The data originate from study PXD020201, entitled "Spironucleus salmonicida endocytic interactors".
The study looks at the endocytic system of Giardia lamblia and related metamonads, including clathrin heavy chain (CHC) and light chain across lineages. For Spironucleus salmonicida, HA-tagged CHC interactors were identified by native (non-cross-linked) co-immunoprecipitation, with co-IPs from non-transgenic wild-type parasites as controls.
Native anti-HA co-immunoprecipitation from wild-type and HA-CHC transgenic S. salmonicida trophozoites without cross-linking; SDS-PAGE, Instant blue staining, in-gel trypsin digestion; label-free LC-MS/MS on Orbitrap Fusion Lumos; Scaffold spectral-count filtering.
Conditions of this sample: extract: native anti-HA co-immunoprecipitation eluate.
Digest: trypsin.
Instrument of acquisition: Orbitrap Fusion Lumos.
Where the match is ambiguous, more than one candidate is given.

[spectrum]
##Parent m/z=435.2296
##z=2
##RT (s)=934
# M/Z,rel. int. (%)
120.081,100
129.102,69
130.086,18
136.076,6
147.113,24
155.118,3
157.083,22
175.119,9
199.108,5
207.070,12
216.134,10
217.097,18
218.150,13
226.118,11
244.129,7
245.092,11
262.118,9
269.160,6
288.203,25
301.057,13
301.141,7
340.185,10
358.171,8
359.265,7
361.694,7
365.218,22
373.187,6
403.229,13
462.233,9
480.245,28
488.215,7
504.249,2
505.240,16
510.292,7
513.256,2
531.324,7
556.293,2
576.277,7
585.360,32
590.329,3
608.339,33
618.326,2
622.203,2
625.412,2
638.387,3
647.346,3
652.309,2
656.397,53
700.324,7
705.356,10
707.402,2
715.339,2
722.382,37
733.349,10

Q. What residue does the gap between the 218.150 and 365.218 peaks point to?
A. The separation is 147.068, consistent with phenylalanine (F) at residue mass 147.068.

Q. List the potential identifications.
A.
#1 FNKDFAK [99%]

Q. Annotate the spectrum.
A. y1 = 147.113 | y2 = 218.150 | y3 = 365.218 | y4 = 480.245 | y5 = 608.339 | y6 = 722.382 | y6^2 = 361.694 | b2 = 262.118 | b4 = 505.240 | b5 = 652.309 | y1-H2O = 129.102 | y1-NH3 = 130.086 | y4-H2O = 462.233 | y5-H2O = 590.329 | y6-NH3 = 705.356 | b2-NH3 = 245.092 | b3-NH3 = 373.187 | b4-NH3 = 488.215 | internal KD-CO = 216.134 | internal KD = 244.129 | internal NKD = 358.171 | immonium F = 120.081

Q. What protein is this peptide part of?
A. Clathrin heavy chain (SS50377_14164, V6LQ88), residues 1299 to 1305.